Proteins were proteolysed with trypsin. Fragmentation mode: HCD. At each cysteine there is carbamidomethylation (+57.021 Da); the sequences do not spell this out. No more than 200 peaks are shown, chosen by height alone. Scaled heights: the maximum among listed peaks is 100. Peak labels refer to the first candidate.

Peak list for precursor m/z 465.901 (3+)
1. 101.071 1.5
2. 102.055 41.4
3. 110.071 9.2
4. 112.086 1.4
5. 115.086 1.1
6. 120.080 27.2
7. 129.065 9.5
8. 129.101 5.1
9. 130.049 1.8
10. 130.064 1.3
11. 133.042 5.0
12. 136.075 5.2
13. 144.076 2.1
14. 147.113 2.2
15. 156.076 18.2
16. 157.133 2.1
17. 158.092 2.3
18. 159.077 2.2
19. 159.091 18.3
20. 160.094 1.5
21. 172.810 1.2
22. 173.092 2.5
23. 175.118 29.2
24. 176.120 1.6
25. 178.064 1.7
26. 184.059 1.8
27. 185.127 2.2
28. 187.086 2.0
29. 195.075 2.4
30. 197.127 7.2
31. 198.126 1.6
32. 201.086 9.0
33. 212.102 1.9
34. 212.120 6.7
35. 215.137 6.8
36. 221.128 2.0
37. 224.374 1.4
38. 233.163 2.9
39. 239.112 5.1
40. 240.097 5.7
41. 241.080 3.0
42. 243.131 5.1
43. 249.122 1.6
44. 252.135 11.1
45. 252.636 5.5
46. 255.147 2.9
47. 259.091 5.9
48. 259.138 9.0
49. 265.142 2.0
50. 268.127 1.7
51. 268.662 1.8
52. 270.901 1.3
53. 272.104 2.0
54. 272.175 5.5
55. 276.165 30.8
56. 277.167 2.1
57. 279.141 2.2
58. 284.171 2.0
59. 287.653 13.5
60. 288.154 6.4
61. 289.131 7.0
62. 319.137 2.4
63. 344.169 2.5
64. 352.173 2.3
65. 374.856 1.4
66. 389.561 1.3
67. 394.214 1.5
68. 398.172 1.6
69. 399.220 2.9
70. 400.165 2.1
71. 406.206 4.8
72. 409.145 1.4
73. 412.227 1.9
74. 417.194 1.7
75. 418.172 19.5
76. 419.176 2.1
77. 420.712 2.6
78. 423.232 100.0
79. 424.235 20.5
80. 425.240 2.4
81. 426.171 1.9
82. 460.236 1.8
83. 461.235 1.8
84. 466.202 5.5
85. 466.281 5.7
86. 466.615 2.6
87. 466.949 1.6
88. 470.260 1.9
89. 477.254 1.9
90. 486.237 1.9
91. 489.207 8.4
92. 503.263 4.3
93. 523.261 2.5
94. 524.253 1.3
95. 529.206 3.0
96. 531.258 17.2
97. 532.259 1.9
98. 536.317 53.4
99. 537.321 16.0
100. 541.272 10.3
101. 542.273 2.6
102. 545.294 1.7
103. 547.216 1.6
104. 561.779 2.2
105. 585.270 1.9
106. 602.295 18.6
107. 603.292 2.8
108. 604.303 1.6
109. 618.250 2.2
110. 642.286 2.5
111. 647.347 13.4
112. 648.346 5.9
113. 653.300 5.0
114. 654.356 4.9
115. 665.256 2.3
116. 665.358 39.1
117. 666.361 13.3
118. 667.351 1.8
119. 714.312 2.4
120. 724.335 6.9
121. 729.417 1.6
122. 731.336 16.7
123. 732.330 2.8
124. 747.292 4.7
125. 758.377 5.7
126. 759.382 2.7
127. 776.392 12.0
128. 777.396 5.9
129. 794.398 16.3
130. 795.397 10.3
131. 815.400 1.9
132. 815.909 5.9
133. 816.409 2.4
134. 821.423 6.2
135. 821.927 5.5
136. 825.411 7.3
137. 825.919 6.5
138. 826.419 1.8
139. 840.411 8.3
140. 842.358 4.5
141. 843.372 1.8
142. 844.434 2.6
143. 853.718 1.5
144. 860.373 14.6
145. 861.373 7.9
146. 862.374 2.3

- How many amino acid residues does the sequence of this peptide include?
  It has 11 residues.

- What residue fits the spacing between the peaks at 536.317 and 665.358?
  Observed difference: 129.041. Matching residue: glutamate (E). Residue mass: 129.043.

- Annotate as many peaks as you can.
  175.118 [y1], 276.165 [y2], 423.232 [y3], 212.120 [y3²⁺], 536.317 [y4], 268.662 [y4²⁺], 665.358 [y5], 794.398 [y6], 289.131 [b2], 418.172 [b3], 531.258 [b4], 602.295 [b5], 731.336 [b6], 860.373 [b7], 158.092 [y1-NH3], 259.138 [y2-NH3], 406.206 [y3-NH3], 647.347 [y5-H2O], 776.392 [y6-H2O], 272.104 [b2-NH3], 400.165 [b3-H2O], 585.270 [b5-NH3], 714.312 [b6-NH3], 842.358 [b7-H2O], 133.042 [a1], 503.263 [a4], 157.133 [internal IA-CO], 173.092 [internal AE-CO], 185.127 [internal IA], 201.086 [internal AE], 215.137 [internal EI-CO], 221.128 [internal FT-CO], 241.080 [internal EE-H2O], 243.131 [internal EI], 249.122 [internal FT], 259.091 [internal EE], 102.055 [imm. E], 112.086 [imm. R-NH3], 120.080 [imm. F], 176.120 [y1 isotope], 277.167 [y2 isotope], 419.176 [b3 isotope], 424.235 [y3 isotope], 425.240 [y3 2nd isotope], 532.259 [b4 isotope], 537.321 [y4 isotope], 648.346 [y5-H2O isotope], 666.361 [y5 isotope], 777.396 [y6-H2O isotope], 795.397 [y6 isotope], 861.373 [b7 isotope], 862.374 [b7 2nd isotope]

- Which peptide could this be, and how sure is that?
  {"CKEIAEELFTR": 0.99}

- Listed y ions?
  y1, y2, y3, y4, y5 and y6.